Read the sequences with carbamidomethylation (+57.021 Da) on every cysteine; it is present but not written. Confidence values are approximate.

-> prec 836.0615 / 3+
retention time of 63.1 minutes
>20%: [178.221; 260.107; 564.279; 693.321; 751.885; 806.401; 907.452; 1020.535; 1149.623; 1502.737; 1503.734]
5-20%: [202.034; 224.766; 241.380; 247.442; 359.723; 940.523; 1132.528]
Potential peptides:
- MQQENMK[+114.0429]PQEQLTLEPYER - 90%
Modifications: a diglycine remnant of ubiquitin on K7
Elemental formula: C105H168N30O37S2
Precursor error: -0.1 ppm
Bond coverage: 7 of 18
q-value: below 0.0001
Protein: rRNA 2'-O-methyltransferase fibrillarin (FBL, P22087)
Location: 286-304
Order not fixed by the main ion series: M1-Q2, Q3-K7, P8-Q11, P16-R19
What each peak is: b2 at 260.11 | y4 at 564.28 | y5 at 693.32 | y12 2+ at 751.89 | y6 at 806.40 | y7 at 907.45 | y8 at 1020.54 | y12 at 1502.74 | y12 isotope at 1503.73

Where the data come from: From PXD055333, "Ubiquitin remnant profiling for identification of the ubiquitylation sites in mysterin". The material is from Homo sapiens. Protein digestion was performed with trypsin. Recorded with HCD fragmentation (instrument: Orbitrap Fusion Lumos).